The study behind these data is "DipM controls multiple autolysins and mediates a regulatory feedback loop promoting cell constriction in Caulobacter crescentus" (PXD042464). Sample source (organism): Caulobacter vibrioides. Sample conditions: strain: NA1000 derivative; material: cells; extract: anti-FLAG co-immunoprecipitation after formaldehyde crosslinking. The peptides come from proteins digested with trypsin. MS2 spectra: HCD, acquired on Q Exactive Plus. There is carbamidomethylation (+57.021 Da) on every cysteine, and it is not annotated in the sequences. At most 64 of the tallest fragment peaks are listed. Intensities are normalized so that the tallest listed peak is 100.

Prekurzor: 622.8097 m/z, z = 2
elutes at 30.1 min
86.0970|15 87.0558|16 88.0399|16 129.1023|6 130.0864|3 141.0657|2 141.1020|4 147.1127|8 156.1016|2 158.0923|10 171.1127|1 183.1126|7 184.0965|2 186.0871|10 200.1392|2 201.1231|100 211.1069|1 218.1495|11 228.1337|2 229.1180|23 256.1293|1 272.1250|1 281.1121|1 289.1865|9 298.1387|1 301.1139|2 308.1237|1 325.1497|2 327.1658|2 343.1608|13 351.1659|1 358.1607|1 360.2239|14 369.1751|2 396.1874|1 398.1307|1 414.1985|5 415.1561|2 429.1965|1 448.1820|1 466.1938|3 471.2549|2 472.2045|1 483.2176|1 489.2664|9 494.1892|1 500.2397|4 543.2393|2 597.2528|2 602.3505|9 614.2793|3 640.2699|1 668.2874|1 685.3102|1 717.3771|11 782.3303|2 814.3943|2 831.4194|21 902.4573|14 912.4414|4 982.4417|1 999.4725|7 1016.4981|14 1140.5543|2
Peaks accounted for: 147.1127 is y1 +K | 218.1495 is y2 +A | 289.1865 is y3 +A | 360.2239 is y4 +A | 489.2664 is y5 +E | 602.3505 is y6 +L | 717.3771 is y7 +D | 831.4194 is y8 +N | 902.4573 is y9 +A | 1016.4981 is y10 +N | 229.1180 is b2 +DL | 343.1608 is b3 +N | 414.1985 is b4 +A | 129.1023 is y1-H2O | 130.0864 is y1-NH3 | 200.1392 is y2-H2O | 471.2549 is y5-H2O | 814.3943 is y8-NH3 | 999.4725 is y10-NH3 | 500.2397 is y10-NH3(2+) | 211.1069 is b2-H2O | 325.1497 is b3-H2O | 396.1874 is b4-H2O | 88.0399 is a1 | 201.1231 is a2 | 158.0923 is int NA-CO | 186.0871 is int NA | 228.1337 is int LN | 272.1250 is int EAA | 301.1139 is int AND | 358.1607 is int DLE | 415.1561 is int NAND | 429.1965 is int DLEA | 472.2045 is int NDLE | 86.0970 is imm L/I | 87.0558 is imm N
Plausible peptides:
1. DLNANDLEAAAK | 99%
Mods: none; Precursor error: +0.3 ppm; Share of listed intensity explained: 87%; Source protein: Large ribosomal subunit protein uL11 (rplK, B8H0P4); Taxon: Caulobacter vibrioides; Precursor neutral mass: 1243.605 Da; Residues the ladder does not order: D1-L2